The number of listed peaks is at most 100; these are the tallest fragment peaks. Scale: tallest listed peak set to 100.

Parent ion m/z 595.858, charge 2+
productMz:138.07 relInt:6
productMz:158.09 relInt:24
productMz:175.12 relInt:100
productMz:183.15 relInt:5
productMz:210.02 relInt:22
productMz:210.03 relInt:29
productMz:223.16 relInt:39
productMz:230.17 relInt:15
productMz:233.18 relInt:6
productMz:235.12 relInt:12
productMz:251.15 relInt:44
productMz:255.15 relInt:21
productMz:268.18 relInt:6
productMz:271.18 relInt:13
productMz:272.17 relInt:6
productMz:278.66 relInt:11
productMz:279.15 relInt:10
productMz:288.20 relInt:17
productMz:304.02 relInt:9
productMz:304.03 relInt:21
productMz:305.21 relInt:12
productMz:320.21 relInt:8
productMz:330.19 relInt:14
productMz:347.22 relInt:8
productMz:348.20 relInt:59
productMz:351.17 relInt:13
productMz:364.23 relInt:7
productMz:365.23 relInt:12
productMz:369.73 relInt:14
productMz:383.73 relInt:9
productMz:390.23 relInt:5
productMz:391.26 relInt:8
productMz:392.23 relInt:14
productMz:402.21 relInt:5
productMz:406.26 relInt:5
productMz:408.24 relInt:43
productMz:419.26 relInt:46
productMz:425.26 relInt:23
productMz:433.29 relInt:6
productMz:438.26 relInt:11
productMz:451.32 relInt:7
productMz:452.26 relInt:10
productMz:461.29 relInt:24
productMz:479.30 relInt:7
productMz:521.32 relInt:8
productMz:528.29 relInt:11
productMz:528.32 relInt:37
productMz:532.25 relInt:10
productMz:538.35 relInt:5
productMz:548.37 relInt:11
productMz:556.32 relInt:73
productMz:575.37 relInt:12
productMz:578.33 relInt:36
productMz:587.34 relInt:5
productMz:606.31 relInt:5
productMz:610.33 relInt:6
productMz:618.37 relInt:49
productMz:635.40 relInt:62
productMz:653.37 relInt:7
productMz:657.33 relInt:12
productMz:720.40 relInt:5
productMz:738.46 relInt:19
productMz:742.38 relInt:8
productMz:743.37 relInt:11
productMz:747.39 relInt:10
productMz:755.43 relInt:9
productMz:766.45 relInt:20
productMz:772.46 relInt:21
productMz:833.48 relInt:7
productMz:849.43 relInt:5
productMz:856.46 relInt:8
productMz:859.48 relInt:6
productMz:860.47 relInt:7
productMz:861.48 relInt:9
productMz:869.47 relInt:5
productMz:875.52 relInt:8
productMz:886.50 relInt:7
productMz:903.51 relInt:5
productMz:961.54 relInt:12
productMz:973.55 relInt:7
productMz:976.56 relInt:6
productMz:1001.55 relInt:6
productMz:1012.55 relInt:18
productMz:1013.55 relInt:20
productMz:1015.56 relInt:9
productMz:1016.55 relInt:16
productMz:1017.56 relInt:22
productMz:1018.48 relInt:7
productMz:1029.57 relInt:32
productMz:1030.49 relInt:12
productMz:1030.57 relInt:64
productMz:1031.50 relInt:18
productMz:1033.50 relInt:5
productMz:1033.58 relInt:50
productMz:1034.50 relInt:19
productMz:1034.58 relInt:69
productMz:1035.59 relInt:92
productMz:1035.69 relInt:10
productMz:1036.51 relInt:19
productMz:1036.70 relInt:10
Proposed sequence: [+304.2071]-NHPLHIR
Conf.: 0.99
Modified residues: a TMTpro tag on the N-terminus; Formula: C47[13C]7H88N16[15N]2O12; Calculated monoisotopic mass: 1189.7005 Da; Cleavages seen: 6 of 6; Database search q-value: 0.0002; From protein: 2-hydroxyacyl-CoA lyase 2 (Ilvbl, A6K931); Organism: Rattus norvegicus; Measured neutral mass: 1189.701 Da; Order not shown by the fragments: none
Peaks accounted for: 175.12: y1, 556.32: b2, 635.40: y5, 348.20: internal HPL, 618.37: y5-NH3, 419.26: b1, 408.24: y3-NH3, 528.32: a2, 461.29: internal PLHI, 158.09: y1-NH3, 425.26: y3, 772.46: y6, 766.45: b4, 738.46: a4, 288.20: y2, 271.18: y2-NH3, 305.21: intact tag, 452.26: b5 2+, 383.73: b4 2+, 755.43: y6-NH3, 875.52: a5, 521.32: y4-NH3, 391.26: a1, 653.37: b3, 364.23: internal LHI, 587.34: precursor-NH3 2+, 903.51: b5, 538.35: y4

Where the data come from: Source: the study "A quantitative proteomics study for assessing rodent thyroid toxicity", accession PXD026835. Sample: Rattus norvegicus. Sample details: strain: Wistar (RjHan:WI), male; material: liver; fraction: 1. Protease: trypsin. Instrument: Q Exactive HF (fragmentation by HCD).